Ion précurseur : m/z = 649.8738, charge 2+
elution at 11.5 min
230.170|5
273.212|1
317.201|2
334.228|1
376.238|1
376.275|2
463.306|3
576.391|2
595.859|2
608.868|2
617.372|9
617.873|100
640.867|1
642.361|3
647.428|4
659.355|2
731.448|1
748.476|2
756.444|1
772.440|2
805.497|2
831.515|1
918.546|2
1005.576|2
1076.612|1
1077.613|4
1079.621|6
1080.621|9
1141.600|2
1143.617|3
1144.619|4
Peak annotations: 617.873 prec-CH4SO²⁺; 230.170 cleaved tag; 647.428 y4; 463.306 y2; 918.546 y7-CH4SO; 376.275 y1; 576.391 y3; 748.476 y5; 317.201 b1; 772.440 b6-CH4SO; 659.355 b5-CH4SO; 376.238 a2; 640.867 prec-H2O²⁺; 831.515 y6-CH4SO; 731.448 y5-NH3
Candidate sequences:
- [TMT6plex]-SSM[Oxidation]TALSK[TMT6plex], probability 90%
Modifications: a TMT 6/10/11-plex tag on the N-terminus, oxidation on M3 and a TMT 6/10/11-plex tag on K8
Elemental formula: C49[13C]8H101N11[15N]2O18S
Calculated monoisotopic mass: 1297.7317 Da
Bonds covered: 6 of 7
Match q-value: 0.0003
Source protein: Elongation factor 2 (CTHT_0033570, G0S5T7)
Taxon: Chaetomium thermophilum
Measured neutral mass: 1297.733 Da

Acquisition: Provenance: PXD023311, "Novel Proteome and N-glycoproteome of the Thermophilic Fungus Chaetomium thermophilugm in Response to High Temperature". organism=Thermochaetoides thermophila. Conditions of this sample: strain: CGMCC 3.17990; material: mycelium; medium: CCM medium; time: 3 days growth; temperature: 30, 50 and 55 °C mixed in one TMT set; fraction: 18. Enzymatic digestion was performed using trypsin. Measured on Q Exactive Plus (HCD).